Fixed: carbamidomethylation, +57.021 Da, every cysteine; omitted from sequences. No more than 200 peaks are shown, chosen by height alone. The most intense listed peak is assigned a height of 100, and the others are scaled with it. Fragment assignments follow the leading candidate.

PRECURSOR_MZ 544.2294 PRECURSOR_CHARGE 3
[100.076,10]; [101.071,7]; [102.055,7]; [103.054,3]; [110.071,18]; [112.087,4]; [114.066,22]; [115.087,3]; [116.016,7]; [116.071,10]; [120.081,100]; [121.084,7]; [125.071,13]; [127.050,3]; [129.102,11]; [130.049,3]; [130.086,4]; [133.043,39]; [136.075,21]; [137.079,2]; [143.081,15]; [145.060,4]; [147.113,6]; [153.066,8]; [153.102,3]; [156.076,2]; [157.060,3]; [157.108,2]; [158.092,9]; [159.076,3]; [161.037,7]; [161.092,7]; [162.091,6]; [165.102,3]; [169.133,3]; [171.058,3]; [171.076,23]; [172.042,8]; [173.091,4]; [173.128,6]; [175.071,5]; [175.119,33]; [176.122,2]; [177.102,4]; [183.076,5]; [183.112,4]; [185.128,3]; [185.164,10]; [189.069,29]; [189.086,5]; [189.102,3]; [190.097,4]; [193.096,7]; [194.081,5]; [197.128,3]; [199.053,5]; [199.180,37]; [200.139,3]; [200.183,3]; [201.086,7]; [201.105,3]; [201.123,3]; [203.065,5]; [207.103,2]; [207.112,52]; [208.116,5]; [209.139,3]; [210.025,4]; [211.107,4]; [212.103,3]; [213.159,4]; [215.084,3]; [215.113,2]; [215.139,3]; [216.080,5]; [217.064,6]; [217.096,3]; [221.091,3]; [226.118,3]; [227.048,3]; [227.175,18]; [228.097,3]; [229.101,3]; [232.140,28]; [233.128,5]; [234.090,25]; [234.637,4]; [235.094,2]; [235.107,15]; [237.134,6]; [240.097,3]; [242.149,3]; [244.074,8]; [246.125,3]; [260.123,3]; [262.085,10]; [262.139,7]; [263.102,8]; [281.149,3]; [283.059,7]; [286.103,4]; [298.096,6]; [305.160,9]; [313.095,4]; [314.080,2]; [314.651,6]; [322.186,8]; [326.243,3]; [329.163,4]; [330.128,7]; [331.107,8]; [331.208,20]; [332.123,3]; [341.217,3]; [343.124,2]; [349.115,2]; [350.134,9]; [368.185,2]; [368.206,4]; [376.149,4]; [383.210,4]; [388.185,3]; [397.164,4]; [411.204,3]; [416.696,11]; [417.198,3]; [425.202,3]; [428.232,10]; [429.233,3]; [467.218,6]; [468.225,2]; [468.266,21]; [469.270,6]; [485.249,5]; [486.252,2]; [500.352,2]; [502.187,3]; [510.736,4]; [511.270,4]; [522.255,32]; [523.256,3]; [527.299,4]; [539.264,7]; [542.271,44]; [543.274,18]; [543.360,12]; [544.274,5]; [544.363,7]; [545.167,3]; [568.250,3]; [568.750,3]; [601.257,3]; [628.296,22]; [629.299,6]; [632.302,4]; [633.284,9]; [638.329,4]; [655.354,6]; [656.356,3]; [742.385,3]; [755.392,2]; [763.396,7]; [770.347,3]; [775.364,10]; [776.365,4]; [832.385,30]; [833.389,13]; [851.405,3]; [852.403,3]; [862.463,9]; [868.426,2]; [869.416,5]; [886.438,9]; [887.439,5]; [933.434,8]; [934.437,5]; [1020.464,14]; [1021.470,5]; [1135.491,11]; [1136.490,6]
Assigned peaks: 120.081 is immonium F, 133.043 is a1, 175.119 is y1, 832.385 is y7, 232.140 is y2, 234.090 is a2, 628.296 is y5, 468.266 is y4, 331.208 is y3, 110.071 is immonium H, 1020.464 is y9, 833.389 is y7 iso1, 1135.491 is y10, 416.696 is y7²⁺, 775.364 is y6, 262.085 is b2, 158.092 is y1-NH3, 350.134 is internal SFD, 933.434 is y8, 244.074 is b2-H2O, 331.107 is b3-H2O, 121.084 is immonium F iso1, 314.651 is y5²⁺, 629.299 is y5 iso1, 469.270 is y4 iso1, 467.218 is y8²⁺, 1136.490 is y10 iso1, 934.437 is y8 iso1, 1021.470 is y9 iso1, 776.365 is y6 iso1, 112.087 is immonium R-NH3, 234.637 is y4²⁺, 510.736 is y9²⁺, 397.164 is internal CHV, 568.750 is y10²⁺ iso1, 417.198 is y7²⁺ iso1, 502.187 is internal GFCH, 332.123 is internal SFD-H2O, 568.250 is y10²⁺, 388.185 is y6²⁺, 157.108 is y1-H2O, 349.115 is b3, 215.113 is y2-NH3, 235.094 is a2 iso1, 176.122 is y1 iso1
Assignment: CTSFDSTGFCHVGR (prob. 99%)
Modified residues: only the fixed ones | Formula: C67H99N21O23S2 | Monoisotopic mass: 1629.6664 Da | Precursor mass error: -0.0 ppm | Intensity explained: 38% | Protein match: Urinary protein 2 (P81828) | Protein positions: 27-40 | Taxon: Rattus norvegicus | Neutral mass: 1629.666 Da

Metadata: Organism(s): Rattus norvegicus. Sample details: method: nanoLC-MS/MS, data-dependent acquisition, label-free. Proteolysis: trypsin.